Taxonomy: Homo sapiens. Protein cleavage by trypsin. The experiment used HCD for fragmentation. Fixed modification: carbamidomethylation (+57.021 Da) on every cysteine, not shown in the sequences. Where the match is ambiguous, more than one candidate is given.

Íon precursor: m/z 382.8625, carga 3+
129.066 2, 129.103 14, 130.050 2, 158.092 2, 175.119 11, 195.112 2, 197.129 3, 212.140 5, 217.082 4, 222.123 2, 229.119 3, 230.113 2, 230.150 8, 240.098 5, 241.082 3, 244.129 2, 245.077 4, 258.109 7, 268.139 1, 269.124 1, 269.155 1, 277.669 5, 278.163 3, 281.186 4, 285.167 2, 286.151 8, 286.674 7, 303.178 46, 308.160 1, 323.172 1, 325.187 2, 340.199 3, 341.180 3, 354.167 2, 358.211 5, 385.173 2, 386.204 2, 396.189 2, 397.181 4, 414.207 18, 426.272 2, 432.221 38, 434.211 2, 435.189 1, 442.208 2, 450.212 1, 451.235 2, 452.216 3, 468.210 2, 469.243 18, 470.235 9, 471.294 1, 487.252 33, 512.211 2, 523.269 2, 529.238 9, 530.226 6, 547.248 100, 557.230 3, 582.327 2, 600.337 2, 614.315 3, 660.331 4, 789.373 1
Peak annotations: 158.092 y1-NH3; 175.119 y1; 212.140 b2-H2O; 217.082 int DE-CO; 229.119 int ID; 230.113 int QE-CO; 230.150 b2; 240.098 int QE-H2O; 244.129 b4++; 245.077 int DE; 258.109 int QE; 285.167 y2-H2O; 286.151 y2-NH3; 303.178 y2; 340.199 b3-H2O; 341.180 b3-NH3; 358.211 b3; 386.204 int KQE; 414.207 y3-H2O; 432.221 y3; 450.212 y7-H2O++; 469.243 b4-H2O; 487.252 b4; 523.269 y8++; 529.238 y4-H2O; 530.226 y4-NH3; 547.248 y4; 582.327 b5-H2O; 600.337 b5; 660.331 y5; 789.373 y6
Assignment: TKQEIDEQR
Estimated probability: 99%
Monoisotopic mass: 1145.5677 Da; Error: -1.7 ppm; Matched intensity: 79%; Protein match: Cerebellar degeneration-related protein 2 (CDR2, Q01850); Residues: 436-444; Protein's organism: Homo sapiens; Measured neutral mass: 1145.566 Da